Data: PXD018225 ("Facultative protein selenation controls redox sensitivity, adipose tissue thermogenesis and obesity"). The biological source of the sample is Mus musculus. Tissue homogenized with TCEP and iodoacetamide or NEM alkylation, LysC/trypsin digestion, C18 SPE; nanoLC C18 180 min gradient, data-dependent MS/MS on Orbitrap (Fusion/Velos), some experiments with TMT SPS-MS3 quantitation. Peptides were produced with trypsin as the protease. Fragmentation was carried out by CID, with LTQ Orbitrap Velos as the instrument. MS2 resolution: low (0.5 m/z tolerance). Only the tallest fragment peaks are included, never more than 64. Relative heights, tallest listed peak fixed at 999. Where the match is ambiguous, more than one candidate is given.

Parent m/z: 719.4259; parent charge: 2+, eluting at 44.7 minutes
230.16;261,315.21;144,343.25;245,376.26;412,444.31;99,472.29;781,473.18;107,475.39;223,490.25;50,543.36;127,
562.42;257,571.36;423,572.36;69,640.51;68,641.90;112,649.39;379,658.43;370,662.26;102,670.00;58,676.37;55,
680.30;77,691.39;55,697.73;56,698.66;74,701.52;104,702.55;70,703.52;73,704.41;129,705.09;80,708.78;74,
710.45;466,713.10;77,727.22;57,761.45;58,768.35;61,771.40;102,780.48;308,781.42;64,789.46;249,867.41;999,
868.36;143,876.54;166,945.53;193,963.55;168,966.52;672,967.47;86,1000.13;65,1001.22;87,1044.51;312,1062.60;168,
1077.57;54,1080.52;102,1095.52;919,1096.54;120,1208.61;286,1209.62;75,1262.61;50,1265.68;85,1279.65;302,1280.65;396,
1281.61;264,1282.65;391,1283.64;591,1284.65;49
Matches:
- [TMT6plex]-IEVSMSSVK[TMT6plex] (prob. 99%)
PTMs: a TMT 6/10/11-plex tag on the N-terminus and a TMT 6/10/11-plex tag on K9
Theoretical neutral mass: 1436.8314 Da
Precursor mass error: +4.0 ppm
Explained intensity: 67%
Cleavages seen: 8 of 8
Neutral mass: 1436.837 Da
Residues whose order the peaks leave open: none
Peak identities: y6 867.41 | y8 1095.52 | b2 472.29 | y7 966.52 | precursor-18^2+ 710.45 | b3 571.36 | y1 376.26 | y4 649.39 | b4 658.43 | b8-18 1044.51 | y5 780.48 | y3 562.42 | b5 789.46 | b1 343.25 | y2 475.39 | b7-18 945.53 | b7 963.55 | b8 1062.60 | b6 876.54 | a1 315.21 | y6 isotope 868.36 | a3 543.36 | y8 isotope 1096.54 | b2 isotope 473.18 | b5-18 771.40 | a2 444.31 | y7 isotope 967.47 | b3 isotope 572.36 | b4-18 640.51 | y5 isotope 781.42 | a5 761.45 | y8-18 1077.57